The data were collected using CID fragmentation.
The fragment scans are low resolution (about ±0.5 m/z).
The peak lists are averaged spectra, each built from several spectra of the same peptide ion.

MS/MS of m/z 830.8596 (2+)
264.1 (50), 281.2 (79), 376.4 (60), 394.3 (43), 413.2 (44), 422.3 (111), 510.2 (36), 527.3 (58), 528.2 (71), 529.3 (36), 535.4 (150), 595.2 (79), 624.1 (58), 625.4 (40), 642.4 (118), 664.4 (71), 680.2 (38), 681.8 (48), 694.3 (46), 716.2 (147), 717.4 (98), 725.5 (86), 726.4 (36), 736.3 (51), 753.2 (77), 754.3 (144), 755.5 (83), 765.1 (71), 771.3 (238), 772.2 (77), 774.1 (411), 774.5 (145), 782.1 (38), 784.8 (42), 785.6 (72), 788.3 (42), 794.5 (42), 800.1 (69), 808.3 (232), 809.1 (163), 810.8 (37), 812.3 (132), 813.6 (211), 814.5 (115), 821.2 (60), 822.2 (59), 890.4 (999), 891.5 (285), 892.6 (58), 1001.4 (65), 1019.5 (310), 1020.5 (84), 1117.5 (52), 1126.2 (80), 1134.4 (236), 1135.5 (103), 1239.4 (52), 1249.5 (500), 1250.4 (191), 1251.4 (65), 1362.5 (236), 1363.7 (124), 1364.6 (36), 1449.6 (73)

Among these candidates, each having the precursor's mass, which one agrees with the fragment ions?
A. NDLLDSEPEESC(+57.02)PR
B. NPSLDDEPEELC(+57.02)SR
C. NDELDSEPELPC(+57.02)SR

Final answer: B, NPSLDDEPEELC(+57.02)SR.

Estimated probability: 99%
Annotated peaks:
281.2 → b3-H2O
394.3 → b4-H2O
422.3 → y3
527.3 → b5
535.4 → y4
642.4 → b6
664.4 → y5
681.8 → y11^2
725.5 → y12^2
753.2 → b7-H2O
754.3 → b7-NH3
771.3 → b7
772.2 → b7+i
774.1 → y13^2
890.4 → y7
891.5 → y7+i
1001.4 → y8-H2O
1019.5 → y8
1020.5 → y8+i
1117.5 → y9-NH3
1134.4 → y9
1135.5 → y9+i
1239.4 → b11
1249.5 → y10
1250.4 → y10+i
1362.5 → y11
1363.7 → y11+i
1449.6 → y12